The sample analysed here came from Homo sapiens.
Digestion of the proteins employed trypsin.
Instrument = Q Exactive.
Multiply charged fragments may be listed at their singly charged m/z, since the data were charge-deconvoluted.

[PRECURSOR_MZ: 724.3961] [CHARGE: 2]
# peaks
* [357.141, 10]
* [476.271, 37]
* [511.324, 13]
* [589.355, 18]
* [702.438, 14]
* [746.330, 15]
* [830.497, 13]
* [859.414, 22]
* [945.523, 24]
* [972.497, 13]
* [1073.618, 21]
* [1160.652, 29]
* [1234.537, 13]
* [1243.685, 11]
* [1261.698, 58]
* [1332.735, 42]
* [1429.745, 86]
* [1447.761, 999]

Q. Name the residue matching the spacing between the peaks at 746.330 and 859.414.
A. The two peaks differ by 113.084; this matches leucine or isoleucine (L/I), residue mass 113.084.

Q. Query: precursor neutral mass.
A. By the relation M = (m/z − 1.00728) × 2, M is 1446.778 Da.

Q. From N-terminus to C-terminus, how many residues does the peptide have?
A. A total of 13 residues.

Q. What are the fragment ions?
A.
  357.141 b(4)-H2O
  476.271 y(4)
  589.355 y(5)
  702.438 y(6)
  746.330 b(7)
  830.497 y(7)
  859.414 b(8)
  945.523 y(8)
  972.497 b(9)
  1073.618 y(9)
  1160.652 y(10)
  1243.685 y(11)-H2O
  1261.698 y(11)
  1332.735 y(12)
  1447.761 p

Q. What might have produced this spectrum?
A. DATSKDQLISELK - high